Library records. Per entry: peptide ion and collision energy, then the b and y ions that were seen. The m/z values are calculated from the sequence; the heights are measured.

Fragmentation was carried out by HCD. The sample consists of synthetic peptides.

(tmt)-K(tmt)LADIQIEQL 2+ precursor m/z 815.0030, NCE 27
132.102		2 y1
260.160		20 y2
389.203		8 y3
500.334		10 b5++
502.287		4 y4
564.363		70 b6++
587.428		5 b1
620.905		67 b7++
630.346		3 y5
685.426		100 b8++
700.512		2 b2
743.430		2 y6
749.456		84 b9++
771.549		3 b3
886.576		7 b4
999.660		5 b5
1127.719		8 b6
1240.803		6 b7
1369.846		5 b8

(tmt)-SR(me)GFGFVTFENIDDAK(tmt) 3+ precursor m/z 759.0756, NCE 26
374.719		1 b5++
376.276		17 y1
395.729		2 y5++
447.313		36 y2
448.253		3 b6++
452.750		3 y6++
497.787		13 b7++
517.272		4 y7++
548.311		24 b8++
562.340		30 y3
590.806		3 y8++
621.845		22 b9++
641.330		4 y9++
677.367		96 y4
686.367		65 b10++
743.388		100 b11++
790.451		21 y5
799.930		62 b12++
857.444		29 b13++
866.443		1 y13++
895.499		2 b6
904.494		19 y6
914.957		19 b14++
950.476		6 b15++
994.567		5 b7
1033.536		9 y7
1095.615		5 b8
1180.605		3 y8
1242.683		2 b9
1281.652		3 y9
1371.726		4 b10
1485.769		2 b11

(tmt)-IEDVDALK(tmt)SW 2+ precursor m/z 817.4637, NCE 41
205.097		5 y1
343.254		27 b1
472.297		25 b2
587.324		81 b3
649.387		26 y3
671.903		11 b8++
686.392		16 b4
715.419		7 b9++
762.471		12 y4
801.419		100 b5
833.508		30 y5
872.456		52 b6
948.535		9 y6
985.540		24 b7
1047.604		12 y7
1162.631		7 y8
1291.673		9 y9

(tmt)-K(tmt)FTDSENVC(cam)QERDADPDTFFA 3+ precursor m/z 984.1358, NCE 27
237.123		53 y2
384.192		8 y3
418.276		2 b3++
475.789		33 b4++
485.239		2 y4
519.305		2 b5++
583.827		9 b6++
640.848		14 b7++
690.382		18 b8++
697.319		22 y6
770.398		9 b9++
834.427		2 b10++
950.571		6 b4
976.999		4 b12++
1034.512		11 b13++
1070.031		11 b14++
1127.544		100 b15++
1154.511		2 y10
1233.584		22 b17++
1284.108		22 b18++
1357.642		32 b19++

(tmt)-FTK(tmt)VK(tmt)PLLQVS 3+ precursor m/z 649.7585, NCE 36
106.050		12 y1
205.118		31 y2
333.177		12 y3
377.239		19 b1
418.276		19 b3++
467.810		12 b4++
478.286		6 b2
646.439		100 b5++
656.398		19 y6
751.507		50 b7++
786.018		12 y10++
808.049		69 b8++
835.544		6 b3
872.079		69 b9++

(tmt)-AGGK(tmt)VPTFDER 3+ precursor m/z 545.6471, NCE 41
120.081		6 imm F
175.119		54 y1
301.207		8 b1
304.162		100 y2
358.229		2 b2
386.758		14 b4++
415.250		2 b3
419.188		2 y3
436.292		21 b5++
535.342		8 b7++
608.876		3 b8++
666.390		32 b9++
667.867		3 y10++
730.911		5 b10++
764.357		10 y6
772.508		2 b4

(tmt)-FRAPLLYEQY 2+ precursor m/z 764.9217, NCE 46
182.081		81 y1
310.140		7 y2
377.239		59 b1
407.760		100 b5++
464.303		59 b6++
533.340		100 b2
545.834		19 b7++
604.377		22 b3
610.355		11 b8++
701.430		22 b4
814.514		100 b5
927.598		48 b6
1090.661		7 b7
1219.704		7 b8

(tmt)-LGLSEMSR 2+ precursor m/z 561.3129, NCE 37
175.119		100 y1
262.151		9 y2
343.254		65 b1
393.191		29 y3
400.276		14 b2
513.360		24 b3
600.392		25 b4
609.266		8 y5
722.350		7 y6
729.434		77 b5
860.475		21 b6
947.507		30 b7